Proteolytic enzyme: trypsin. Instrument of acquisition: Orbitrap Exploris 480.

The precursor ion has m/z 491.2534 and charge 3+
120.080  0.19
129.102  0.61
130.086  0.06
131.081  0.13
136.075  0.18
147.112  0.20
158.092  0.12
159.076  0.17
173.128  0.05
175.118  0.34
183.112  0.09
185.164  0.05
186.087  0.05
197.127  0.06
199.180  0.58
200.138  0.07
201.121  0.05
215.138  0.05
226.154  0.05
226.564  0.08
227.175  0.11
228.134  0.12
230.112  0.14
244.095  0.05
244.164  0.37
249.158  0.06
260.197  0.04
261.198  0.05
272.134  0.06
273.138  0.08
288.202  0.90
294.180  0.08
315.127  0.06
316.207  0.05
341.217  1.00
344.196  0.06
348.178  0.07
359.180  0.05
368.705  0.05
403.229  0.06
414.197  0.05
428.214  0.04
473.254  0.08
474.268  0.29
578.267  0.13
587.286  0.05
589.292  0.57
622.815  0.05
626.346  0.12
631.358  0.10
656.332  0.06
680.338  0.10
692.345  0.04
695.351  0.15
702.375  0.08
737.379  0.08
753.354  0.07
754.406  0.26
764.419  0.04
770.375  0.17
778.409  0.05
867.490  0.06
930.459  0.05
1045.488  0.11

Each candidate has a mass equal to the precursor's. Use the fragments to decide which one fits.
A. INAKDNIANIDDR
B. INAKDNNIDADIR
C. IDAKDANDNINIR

B, which is INAKDNNIDADIR. The counts of b and y ions that match are 7 for A, 12 for B and 2 for C.

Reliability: 99%
Matched peaks:
- y2, 288.202
- y5, 589.292
- y1, 175.118
- y4, 474.268
- b7, 770.375
- y1-NH3, 158.092
- b2, 228.134
- y9, 1045.488
- y6, 702.375
- b7-NH3, 753.354
- a2, 200.138
- b6, 656.332
- y3, 403.229
- y8, 930.459
- y11(2+), 622.815
- NIDA internal, 414.197